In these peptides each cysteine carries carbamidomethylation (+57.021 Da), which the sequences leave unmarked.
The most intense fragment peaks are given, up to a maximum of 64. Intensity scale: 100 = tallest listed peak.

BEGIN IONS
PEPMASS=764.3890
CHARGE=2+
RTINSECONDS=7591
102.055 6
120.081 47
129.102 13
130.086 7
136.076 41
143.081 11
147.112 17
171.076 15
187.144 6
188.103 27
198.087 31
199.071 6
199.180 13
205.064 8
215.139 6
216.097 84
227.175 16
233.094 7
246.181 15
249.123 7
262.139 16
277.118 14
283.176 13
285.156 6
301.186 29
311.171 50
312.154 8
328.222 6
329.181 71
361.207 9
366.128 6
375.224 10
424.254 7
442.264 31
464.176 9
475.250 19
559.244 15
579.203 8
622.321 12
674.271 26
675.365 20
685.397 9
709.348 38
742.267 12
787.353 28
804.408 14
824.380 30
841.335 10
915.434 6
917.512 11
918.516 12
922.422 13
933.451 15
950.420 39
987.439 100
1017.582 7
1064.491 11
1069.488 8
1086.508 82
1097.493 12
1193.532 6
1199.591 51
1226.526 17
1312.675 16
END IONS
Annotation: y1 147.11, y2 246.18, y3 361.21, y4 475.25, y5 622.32, y6 709.35, y7 824.38, y8 987.44, y9 1086.51, y10 1199.59, y11 1312.68, b2 216.10, b3 329.18, b4 442.26, y1-H2O 129.10, y1-NH3 130.09, y9-NH3 1069.49, b2-H2O 198.09, b2-NH3 199.07, b3-H2O 311.17, b3-NH3 312.15, b4-H2O 424.25, a2 188.10, a3 301.19, int TL-CO 187.14, int LL-CO 199.18, int TL 215.14, int LL 227.18, int TLL 328.22, int YDS 366.13, int DSFN 464.18, imm(F) 120.08, imm(Y) 136.08
Assignment: NTLLVYDSFNDVK, firm, 99%
Modifications: none
Calculated mass: 1526.7617 Da
Precursor mass error: +1.2 ppm
Order taken from the database: N1-T2

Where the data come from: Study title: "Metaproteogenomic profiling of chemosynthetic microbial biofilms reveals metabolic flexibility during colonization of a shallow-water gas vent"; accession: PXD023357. Protease for the digest: trypsin.